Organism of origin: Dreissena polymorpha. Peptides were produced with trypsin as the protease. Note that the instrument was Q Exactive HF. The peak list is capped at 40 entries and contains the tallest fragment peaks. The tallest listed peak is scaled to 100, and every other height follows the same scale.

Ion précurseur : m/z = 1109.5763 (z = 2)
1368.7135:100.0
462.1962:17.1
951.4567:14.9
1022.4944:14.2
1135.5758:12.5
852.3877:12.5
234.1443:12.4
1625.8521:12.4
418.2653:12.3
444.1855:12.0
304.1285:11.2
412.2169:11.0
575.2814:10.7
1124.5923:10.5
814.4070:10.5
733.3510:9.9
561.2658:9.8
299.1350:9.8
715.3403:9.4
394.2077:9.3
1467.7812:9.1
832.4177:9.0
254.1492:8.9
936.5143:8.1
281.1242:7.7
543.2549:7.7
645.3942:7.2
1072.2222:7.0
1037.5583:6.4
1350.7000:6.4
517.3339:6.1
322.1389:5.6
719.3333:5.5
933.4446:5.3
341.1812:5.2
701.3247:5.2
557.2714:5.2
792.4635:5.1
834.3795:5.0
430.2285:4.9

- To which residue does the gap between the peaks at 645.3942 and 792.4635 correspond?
  For a gap of 147.0693, the match is phenylalanine (F), with residue mass 147.0684.

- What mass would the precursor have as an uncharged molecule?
  Mass (neutral) 2217.138 Da, computed as (m/z − 1.00728) × 2.

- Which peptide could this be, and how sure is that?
  1) GTISAYGTVPFSTGSFQVAISK, probability 0.99

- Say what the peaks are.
  y2 +SK	234.1443
y4 +AI	418.2653
y5 +V	517.3339
y6 +Q	645.3942
y7 +F	792.4635
y9 +GS	936.5143
y10 +T	1037.5583
y11 +S	1124.5923
y13 +PF	1368.7135
y14 +V	1467.7812
y16 +GT	1625.8521
b5	430.2285
y13-H2O	1350.7000
b3-H2O	254.1492
b4-H2O	341.1812
b5-H2O	412.2169
b6-H2O	575.2814
b8-H2O	733.3510
b9-H2O	832.4177
int. SAY-H2O	304.1285
int. SAY	322.1389

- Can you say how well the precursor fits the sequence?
  The calculated m/z comes out at 1109.5732, for an error of +2.8 ppm.